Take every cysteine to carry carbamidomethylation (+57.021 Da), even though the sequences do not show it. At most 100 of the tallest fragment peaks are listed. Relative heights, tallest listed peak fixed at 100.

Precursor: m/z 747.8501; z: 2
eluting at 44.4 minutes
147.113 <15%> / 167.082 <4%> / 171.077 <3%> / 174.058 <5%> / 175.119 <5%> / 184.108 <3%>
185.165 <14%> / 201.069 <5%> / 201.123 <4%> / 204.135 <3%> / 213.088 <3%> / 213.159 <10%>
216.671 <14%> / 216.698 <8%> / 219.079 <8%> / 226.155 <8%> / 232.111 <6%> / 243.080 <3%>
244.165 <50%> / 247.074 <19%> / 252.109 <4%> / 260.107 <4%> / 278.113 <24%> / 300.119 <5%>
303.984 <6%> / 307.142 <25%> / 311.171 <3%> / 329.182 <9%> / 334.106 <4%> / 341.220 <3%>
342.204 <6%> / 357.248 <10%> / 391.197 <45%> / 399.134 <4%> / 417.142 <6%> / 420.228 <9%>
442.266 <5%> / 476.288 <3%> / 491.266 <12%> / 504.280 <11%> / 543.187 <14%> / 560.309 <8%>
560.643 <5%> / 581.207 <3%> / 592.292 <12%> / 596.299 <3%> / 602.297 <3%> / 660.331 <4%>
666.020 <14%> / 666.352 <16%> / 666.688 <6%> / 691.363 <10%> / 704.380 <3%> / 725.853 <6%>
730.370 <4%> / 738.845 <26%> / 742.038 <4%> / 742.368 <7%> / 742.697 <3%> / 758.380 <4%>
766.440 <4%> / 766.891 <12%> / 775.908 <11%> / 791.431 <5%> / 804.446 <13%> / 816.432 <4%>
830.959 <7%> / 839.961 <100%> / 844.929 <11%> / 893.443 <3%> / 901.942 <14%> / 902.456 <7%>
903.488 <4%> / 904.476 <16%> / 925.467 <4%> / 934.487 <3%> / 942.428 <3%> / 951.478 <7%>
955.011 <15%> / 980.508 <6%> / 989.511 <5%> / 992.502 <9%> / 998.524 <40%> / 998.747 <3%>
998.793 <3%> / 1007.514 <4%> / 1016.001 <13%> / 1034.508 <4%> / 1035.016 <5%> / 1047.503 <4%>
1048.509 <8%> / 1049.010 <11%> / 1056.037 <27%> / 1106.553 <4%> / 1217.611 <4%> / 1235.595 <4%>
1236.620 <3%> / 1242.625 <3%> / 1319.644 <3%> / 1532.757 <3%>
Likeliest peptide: QMENGMLVTDTAGK, probability 90%
Modified residues: none
Calculated monoisotopic mass: 1493.6854 Da
Error: +0.2 ppm
Backbone bonds with an ion: 8 of 13
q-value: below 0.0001
Residues the ladder does not order: Q1-M2, G5-M6, T9-A12
Fragment ions:
p-H2O²⁺	738.845
y1	147.113
b5-NH3	543.187
y8	804.446
y6	592.292
y7	691.363
y10	992.502
a2	232.111
y12	1235.595
b2	260.107
y11	1106.553
y2	204.135
b2-NH3	243.080

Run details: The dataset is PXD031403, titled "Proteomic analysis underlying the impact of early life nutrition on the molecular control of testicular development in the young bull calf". The sample was taken from Bos taurus. Sample conditions: material: testes parenchyma. The digestion used trypsin. Measured on Q Exactive (HCD).